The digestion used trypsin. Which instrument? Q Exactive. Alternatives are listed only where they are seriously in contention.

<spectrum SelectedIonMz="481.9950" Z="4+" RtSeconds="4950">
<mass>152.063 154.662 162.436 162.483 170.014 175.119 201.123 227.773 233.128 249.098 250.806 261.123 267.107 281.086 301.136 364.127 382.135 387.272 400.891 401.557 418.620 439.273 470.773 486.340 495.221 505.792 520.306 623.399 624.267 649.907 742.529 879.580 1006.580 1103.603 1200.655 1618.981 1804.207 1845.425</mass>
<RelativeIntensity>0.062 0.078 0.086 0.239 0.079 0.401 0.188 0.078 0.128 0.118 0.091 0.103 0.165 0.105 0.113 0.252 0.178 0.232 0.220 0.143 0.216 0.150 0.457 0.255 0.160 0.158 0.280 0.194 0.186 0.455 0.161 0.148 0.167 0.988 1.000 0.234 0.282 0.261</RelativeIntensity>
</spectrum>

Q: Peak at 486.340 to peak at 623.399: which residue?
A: Gap of 137.059 observed, consistent with residue mass 137.059 for histidine (H).

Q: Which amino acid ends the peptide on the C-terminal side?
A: Residue: arginine (R).

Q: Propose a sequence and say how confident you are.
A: EHDIETPYGM(+15.99)LHVVIR
Certainty: firm, 99%
Competing matches: none found

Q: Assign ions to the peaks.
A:
- 1200.655: y10
- 1103.603: y9
- 470.773: y8²⁺
- 175.119: y1
- 486.340: y4
- 364.127: b3-H2O
- 387.272: y3
- 400.891: y10³⁺
- 623.399: y5
- 624.267: b5
- 382.135: b3
- 267.107: b2
- 495.221: b4
- 233.128: PY-CO internal
- 249.098: b2-H2O
- 261.123: PY internal

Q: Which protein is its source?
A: Protein NDRG4-like isoform X1 (LOC113066793, A0A6P6MDL9, Carassius auratus), residues 114 to 129; it is shared, with other genes numbering 1.

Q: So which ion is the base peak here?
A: For m/z 1200.655, the assignment is y10: the last 10 residues (PYGMLHVVIR), charge 1+.

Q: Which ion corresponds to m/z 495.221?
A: The ion at m/z 495.221 is b4, corresponding to the first 4 residues (EHDI), charge 1+.

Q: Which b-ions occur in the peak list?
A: b2, b3, b4 and b5.